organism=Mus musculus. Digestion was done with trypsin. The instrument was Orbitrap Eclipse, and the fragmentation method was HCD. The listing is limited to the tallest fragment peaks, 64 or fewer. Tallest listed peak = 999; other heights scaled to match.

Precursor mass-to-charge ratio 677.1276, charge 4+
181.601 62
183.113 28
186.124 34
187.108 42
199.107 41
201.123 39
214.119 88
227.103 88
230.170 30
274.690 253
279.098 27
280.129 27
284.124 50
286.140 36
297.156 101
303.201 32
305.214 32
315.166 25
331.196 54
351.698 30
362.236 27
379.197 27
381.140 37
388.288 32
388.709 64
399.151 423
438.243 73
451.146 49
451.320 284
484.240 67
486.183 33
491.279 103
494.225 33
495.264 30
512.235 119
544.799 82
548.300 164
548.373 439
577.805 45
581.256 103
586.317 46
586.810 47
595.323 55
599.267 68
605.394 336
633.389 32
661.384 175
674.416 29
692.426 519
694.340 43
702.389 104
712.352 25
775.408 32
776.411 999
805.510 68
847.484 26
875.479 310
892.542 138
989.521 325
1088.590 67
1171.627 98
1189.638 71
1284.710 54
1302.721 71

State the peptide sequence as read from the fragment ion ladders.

In neutral form, the 4+ precursor at m/z 677.1276 has a mass of 2704.481 Da.

y ions in order from the C-terminus, measured from water plus a proton (19.018):
y1 451.320: +432.302 = K(+304.21)
y2 548.373: +97.053 = P
y3 605.394: +57.021 = G
y4 692.426: +87.032 = S
y5 805.510: +113.084 = L/I
y6 892.542: +87.032 = S
MH+ minus the last y ion: 1812.95 = a gap, not read here

b series read N-terminus first; origin at a proton (1.007):
b1 362.236: +361.229 = G with the terminal +304.21
b2 491.279: +129.043 = E
b3 548.300: +57.021 = G
b4 661.384: +113.084 = L/I
b5 776.411: +115.027 = D
b6 875.479: +99.068 = V
b7 989.521: +114.042 = N
b8 1088.590: +99.069 = V
b9 1189.638: +101.048 = T
b10 1302.721: +113.083 = L/I

From b 1302.721, y 892.542 and the neutral mass: 511.23 = a gap, not read here

Sequence with mass gaps: [TMTpro]-GEGLDVNVTL{511.23}SLSGPK[TMTpro]. Each L may be isoleucine.

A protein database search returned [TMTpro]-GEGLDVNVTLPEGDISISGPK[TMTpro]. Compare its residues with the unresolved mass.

PEGDI weighs 511.228, for the gap of 511.23.
Whole peptide: calculated 2704.478 Da, measured 2704.481.

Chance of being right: 0.99
Fragment matches: 183.113 is internal VT-H2O; 186.124 is internal VN-CO; 199.107 is internal PE-CO; 201.123 is internal VT; 214.119 is internal VN; 227.103 is internal PE; 274.690 is y2^2; 284.124 is internal PEG; 286.140 is internal GLD; 297.156 is internal NVT-H2O; 303.201 is y3^2; 305.214 is tag ion; 315.166 is internal NVT; 362.236 is b1; 399.151 is internal PEGD; 451.320 is y1; 491.279 is b2; 512.235 is internal PEGDI; 548.300 is b3; 548.373 is y2; 599.267 is internal PEGDIS; 605.394 is y3; 633.389 is a4; 661.384 is b4; 674.416 is y4-H2O; 692.426 is y4; 702.389 is y11^2; 776.411 is b5; 805.510 is y5; 847.484 is a6; 875.479 is b6; 892.542 is y6; 989.521 is b7; 1088.590 is b8; 1171.627 is b9-H2O; 1189.638 is b9; 1284.710 is b10-H2O; 1302.721 is b10